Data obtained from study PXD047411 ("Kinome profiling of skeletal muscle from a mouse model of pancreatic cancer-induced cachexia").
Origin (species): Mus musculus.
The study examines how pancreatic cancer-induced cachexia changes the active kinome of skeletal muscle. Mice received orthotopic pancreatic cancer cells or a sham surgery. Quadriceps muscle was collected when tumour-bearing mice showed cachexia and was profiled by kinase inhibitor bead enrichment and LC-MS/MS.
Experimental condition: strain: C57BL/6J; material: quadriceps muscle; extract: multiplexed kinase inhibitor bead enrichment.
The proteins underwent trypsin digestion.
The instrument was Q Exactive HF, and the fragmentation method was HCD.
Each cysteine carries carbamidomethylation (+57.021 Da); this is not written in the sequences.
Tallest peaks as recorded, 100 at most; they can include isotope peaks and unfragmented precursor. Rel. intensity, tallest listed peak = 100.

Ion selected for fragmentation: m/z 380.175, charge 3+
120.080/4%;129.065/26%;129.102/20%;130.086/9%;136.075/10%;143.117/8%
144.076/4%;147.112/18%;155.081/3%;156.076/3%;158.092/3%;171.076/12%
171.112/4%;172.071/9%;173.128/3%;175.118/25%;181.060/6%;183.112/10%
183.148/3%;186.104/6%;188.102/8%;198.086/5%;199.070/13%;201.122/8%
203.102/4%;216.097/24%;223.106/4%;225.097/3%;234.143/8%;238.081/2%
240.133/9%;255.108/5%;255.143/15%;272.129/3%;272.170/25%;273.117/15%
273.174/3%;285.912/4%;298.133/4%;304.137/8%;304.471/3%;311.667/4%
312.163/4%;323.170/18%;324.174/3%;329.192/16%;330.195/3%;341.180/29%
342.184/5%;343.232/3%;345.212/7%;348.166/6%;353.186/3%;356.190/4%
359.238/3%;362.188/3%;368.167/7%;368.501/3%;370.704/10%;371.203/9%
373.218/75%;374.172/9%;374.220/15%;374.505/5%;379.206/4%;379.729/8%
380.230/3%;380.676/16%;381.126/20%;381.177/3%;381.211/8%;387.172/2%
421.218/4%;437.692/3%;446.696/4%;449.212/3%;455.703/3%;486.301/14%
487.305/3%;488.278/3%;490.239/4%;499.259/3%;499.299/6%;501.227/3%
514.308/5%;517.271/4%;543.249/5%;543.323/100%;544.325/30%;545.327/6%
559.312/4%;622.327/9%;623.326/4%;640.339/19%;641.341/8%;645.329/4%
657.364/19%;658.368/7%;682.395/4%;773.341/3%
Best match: EVHTEGDHSK
Confidence: high
Mods: none
Calculated mass: 1137.5051 Da
Backbone bonds with an ion: 6 of 9
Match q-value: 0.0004
Protein: Myomesin 2 (Myom2, Q14BI5)
Location: 957-966
Observed mass: 1137.503 Da
Marked peaks:
129.102: y1-H2O
130.086: y1-NH3
147.112: y1
186.104: y3++
201.122: a2
234.143: y2
272.129: y5++
304.137: y8+++
304.471: y8+++ M+1
348.166: b3-H2O
374.172: precursor-H2O+++
374.505: precursor-H2O+++ M+1
387.172: y7++
446.696: y8-H2O++
449.212: b4-H2O
455.703: y8++
543.249: y5
773.341: y7